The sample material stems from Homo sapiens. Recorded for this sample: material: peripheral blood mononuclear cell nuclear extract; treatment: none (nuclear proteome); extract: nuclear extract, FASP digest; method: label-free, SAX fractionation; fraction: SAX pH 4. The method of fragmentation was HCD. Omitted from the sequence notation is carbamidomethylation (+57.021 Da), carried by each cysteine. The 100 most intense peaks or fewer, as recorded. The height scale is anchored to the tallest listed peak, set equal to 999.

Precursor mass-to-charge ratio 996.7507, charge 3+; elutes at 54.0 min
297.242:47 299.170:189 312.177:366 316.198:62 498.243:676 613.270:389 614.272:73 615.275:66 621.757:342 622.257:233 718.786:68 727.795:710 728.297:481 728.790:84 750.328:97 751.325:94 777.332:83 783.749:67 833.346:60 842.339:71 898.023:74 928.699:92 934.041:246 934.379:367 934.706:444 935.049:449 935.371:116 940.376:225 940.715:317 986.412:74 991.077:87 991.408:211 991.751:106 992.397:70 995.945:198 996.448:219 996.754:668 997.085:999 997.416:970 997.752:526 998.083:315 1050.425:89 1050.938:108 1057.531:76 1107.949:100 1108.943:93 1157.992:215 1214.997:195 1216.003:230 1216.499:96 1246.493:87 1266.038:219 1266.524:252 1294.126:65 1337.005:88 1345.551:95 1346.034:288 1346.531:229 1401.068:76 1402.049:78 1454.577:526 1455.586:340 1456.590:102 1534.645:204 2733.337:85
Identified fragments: 312.177 y2+, 498.243 y4+, 613.270 y5+, 750.328 y6+, 621.757 y10++, 1454.577 y12+, 727.795 y12++, 777.332 y13++, 1050.425 y17++, 1107.949 y18++, 1214.997 y20++, 1345.551 y22++, 299.170 b3+, 1534.645 b13+, 718.786 y12-H2O++, 833.346 y14-NH3++, 1337.005 y22-NH3++, 1401.068 y23-NH3++, 991.077 parent-NH3+++, 996.754 parent+++, 614.272 y5+ isotope, 622.257 y10++ isotope, 728.297 y12++ isotope, 751.325 y6+ isotope, 991.408 parent-NH3+++ isotope, 991.751 parent-NH3+++ 2nd isotope, 997.085 parent+++ isotope, 997.416 parent+++ 2nd isotope, 997.752 parent+++ 3rd isotope, 1455.586 y12+ isotope, 1456.590 y12+ 2nd isotope
Shortlist:
1. GIQCTDVDECKEVPDACFNHN[+0.9840]GEHR - 90%
PTMs: deamidation on N21
Calculated mass: 2987.2233 Da
Precursor error: +2.3 ppm
Intensity explained: 62%
Bonds covered: 11 of 24